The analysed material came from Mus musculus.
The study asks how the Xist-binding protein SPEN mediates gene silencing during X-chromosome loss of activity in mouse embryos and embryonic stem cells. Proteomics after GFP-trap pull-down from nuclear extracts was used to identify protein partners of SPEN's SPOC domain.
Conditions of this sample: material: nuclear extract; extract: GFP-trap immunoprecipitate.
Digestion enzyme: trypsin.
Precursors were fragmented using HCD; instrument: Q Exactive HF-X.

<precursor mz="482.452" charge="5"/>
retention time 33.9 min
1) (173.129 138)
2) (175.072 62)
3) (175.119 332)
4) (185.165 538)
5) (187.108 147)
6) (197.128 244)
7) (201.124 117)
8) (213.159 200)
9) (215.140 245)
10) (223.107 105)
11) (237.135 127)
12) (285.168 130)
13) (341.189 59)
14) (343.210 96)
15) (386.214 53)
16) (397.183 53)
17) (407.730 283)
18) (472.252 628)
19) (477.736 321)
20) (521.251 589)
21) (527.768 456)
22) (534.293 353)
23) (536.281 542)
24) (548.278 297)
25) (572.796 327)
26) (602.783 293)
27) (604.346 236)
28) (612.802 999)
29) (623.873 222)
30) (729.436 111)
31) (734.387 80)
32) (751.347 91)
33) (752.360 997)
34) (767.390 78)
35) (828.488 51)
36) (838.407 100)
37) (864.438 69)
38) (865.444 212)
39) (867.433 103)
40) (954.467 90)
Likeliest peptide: RQEEGERPIELQEERPSAVR
Est. probability: 0.90
Could also be: none
Modified residues: none; Bond coverage: 8 of 19; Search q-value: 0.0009; Protein: Probable ATP-dependent RNA helicase DHX40 (Dhx40, Q6PE54); Protein's organism: Mus musculus; Precursor neutral mass: 2407.224 Da
Matched peaks: 612.802 [b10(2+)], 472.252 [y8(2+)], 536.281 [y9(2+)], 527.768 [y9-17(2+)], 175.119 [y1], 548.278 [b9(2+)], 407.730 [y7(2+)], 285.168 [b2], 343.210 [y6(2+)], 397.183 [b3-17], 386.214 [a3]